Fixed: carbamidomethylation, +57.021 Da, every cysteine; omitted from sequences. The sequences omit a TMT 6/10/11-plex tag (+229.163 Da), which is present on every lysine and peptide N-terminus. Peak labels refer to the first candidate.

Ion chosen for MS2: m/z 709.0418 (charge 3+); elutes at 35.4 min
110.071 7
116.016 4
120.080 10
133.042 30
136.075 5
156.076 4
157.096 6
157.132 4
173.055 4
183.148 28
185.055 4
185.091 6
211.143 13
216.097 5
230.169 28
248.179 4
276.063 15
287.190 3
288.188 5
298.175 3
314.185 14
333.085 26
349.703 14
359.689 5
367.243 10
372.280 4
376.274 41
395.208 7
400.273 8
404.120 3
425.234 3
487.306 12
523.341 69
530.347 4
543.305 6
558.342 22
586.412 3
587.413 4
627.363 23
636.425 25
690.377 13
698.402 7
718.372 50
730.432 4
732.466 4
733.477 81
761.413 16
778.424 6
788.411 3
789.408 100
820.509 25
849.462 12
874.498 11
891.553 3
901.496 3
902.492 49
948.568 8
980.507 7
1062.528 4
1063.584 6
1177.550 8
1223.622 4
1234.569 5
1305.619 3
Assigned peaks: 376.274 y1, 523.341 y2, 636.425 y3, 733.477 y4, 367.243 y4(2+), 820.509 y5, 891.553 y6, 948.568 y7, 1063.584 y8, 1223.622 y9, 287.190 b1, 400.273 b2, 487.306 b3, 558.342 b4, 718.372 b5, 789.408 b6, 902.492 b7, 1062.528 b8, 1177.550 b9, 1234.569 b10, 372.280 a2, 530.347 a4, 690.377 a5, 761.413 a6, 874.498 a7, 157.096 internal-SP-CO, 173.055 internal-DG, 183.148 internal-PL-CO, 185.091 internal-SP, 211.143 internal-PL, 216.097 internal-GAS, 276.063 internal-CD, 298.175 internal-SPL, 333.085 internal-CDG, 404.120 internal-CDGA, 120.080 immonium F, 133.042 immonium C(cam), 230.169 cleaved tag
Best hit: GISACAICDGASPLFK, 99%
Mods: only the fixed ones | Theoretical neutral mass: 2124.1113 Da | Mass error: -3.6 ppm | Stretches of unproven order: none

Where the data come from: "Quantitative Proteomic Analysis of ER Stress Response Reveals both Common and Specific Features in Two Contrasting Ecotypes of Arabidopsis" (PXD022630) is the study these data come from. Sample species: Arabidopsis thaliana. Whole 9-day-old seedlings treated 12 h with 5 µg/mL tunicamycin or untreated; urea lysis, TCA precipitation, trypsin digestion, TMT labelling, high-pH reverse-phase fractionation, nanoLC-MS/MS on Q Exactive Plus. Recorded for this sample: material: whole seedlings. The protease used was trypsin. Ion dissociation was performed by HCD.